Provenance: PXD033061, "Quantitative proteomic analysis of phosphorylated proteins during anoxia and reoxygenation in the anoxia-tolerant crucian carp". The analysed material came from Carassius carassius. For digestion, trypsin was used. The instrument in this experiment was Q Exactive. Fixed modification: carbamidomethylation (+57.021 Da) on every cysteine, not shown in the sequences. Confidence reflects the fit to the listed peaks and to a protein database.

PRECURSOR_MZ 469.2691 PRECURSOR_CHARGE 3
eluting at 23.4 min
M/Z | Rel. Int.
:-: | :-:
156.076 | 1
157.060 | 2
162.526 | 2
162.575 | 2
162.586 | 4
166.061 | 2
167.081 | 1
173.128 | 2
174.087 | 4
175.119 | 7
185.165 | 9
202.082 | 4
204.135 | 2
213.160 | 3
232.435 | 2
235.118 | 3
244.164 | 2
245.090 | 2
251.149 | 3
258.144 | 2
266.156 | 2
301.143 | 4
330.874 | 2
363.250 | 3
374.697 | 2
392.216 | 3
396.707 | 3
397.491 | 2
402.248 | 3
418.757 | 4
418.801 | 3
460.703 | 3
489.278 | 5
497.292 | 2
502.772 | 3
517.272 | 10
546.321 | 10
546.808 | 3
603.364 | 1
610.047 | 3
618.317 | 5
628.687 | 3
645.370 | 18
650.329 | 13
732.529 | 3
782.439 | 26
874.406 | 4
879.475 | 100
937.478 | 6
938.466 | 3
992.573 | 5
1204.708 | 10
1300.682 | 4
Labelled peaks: 175.119 is y1, 402.248 is y3, 517.272 is y4, 645.370 is y5, 782.439 is y6, 879.475 is y7, 992.573 is y8, 546.321 is y9 2+, 1204.708 is y10, 202.082 is b2, 502.772 is b9 2+, 174.087 is a2, 185.165 is int IV-CO, 213.160 is int IV, 235.118 is int PH
Proposed peptide: NSIVLPHKDLNR (prob. 0.99)
Theoretical neutral mass: 1404.7837 Da
Precursor error: +1.2 ppm
Backbone bonds with an ion: 9 of 11
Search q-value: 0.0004
Precursor neutral mass: 1404.785 Da
Order taken from the database: N1-S2, L10-N11